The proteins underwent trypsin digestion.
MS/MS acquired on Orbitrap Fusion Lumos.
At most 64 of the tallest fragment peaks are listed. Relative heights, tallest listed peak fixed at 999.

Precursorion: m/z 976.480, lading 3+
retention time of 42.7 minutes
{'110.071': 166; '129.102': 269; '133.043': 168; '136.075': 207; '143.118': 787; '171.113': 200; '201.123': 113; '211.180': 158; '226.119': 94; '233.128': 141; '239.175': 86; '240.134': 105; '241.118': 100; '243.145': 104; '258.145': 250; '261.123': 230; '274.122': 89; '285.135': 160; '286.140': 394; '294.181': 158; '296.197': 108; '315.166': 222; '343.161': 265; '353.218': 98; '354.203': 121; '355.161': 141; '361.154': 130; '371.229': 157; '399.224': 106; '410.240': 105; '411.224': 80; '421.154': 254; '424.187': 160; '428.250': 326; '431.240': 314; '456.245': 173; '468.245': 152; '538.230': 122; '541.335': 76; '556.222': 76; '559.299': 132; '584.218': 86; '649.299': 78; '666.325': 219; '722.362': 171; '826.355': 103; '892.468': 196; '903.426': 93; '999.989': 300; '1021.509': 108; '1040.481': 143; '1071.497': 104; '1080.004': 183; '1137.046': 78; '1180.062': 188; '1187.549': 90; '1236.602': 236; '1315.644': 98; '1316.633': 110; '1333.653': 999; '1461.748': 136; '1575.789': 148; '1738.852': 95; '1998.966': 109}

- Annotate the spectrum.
  294.18 (y2); 431.24 (y3); 559.30 (y4); 722.36 (y5); 892.47 (y7); 1021.51 (y8); 1236.60 (y10); 1333.65 (y11); 1461.75 (y12); 1575.79 (y13); 1738.85 (y14); 1998.97 (y16); 999.99 (y16(2+)); 1080.00 (y17(2+)); 1180.06 (y19(2+)); 171.11 (b2); 286.14 (b3); 343.16 (b4); 456.25 (b5); 129.10 (y1-H2O); 1315.64 (y11-H2O); 1316.63 (y11-NH3); 1071.50 (y17-NH3(2+)); 143.12 (a2); 258.15 (a3); 315.17 (a4); 428.25 (a5); 201.12 (int(LS)); 233.13 (int(PY-CO)); 243.15 (int(NK)); 261.12 (int(PY)); 274.12 (int(IC(cam))); 285.14 (int(HF)); 361.15 (int(SIC(cam))); 371.23 (int(GILS)); 399.22 (int(IDGI)); 421.15 (int(C(cam)PY)); 424.19 (int(PYY)); 538.23 (int(PYYN)); 584.22 (int(C(cam)PYY)); 666.33 (int(PYYNK)); 110.07 (immonium H); 133.04 (immonium C(cam)); 136.08 (immonium Y)

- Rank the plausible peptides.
  GIDGILSIC(cam)PYYNKPSQEGLYQHFK (99%)

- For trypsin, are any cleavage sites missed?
  Zero missed sites.